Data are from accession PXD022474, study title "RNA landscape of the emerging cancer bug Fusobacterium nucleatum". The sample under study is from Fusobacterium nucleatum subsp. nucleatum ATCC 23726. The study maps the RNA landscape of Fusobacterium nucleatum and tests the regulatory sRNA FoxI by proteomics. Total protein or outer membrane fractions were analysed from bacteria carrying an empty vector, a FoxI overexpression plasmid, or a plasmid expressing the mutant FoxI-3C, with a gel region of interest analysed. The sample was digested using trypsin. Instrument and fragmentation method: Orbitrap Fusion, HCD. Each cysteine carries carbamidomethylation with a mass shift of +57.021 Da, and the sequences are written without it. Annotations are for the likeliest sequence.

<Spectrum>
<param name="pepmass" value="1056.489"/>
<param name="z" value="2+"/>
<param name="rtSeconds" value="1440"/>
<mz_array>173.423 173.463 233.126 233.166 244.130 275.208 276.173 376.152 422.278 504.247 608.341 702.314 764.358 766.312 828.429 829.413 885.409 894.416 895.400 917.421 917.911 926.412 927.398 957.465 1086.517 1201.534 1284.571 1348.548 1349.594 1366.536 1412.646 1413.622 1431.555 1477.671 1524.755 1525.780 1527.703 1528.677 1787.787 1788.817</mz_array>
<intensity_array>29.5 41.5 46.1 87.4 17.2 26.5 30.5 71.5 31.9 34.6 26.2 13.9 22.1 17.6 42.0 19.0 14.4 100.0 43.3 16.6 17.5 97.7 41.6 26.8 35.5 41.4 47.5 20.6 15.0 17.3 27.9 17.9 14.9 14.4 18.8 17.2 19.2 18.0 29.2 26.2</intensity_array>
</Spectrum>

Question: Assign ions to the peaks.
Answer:
233.166: a2+
244.130: int(DK)
275.208: y2+
276.173: int(FK)
376.152: int(PYD)
422.278: y3+
504.247: int(PYDK)
608.341: y5+
766.312: int(PYDKM[+15.9949]D)
828.429: y7+
894.416: b7-NH3+
917.421: y15-H2O++
917.911: y15-NH3++
926.412: y15++
957.465: y8+
1086.517: y9+
1201.534: y10+
1284.571: b10+
1527.703: y13-CH4SO+

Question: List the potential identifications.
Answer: {"FIPYDKM[+15.9949]DEEGYGEFKK": 0.99}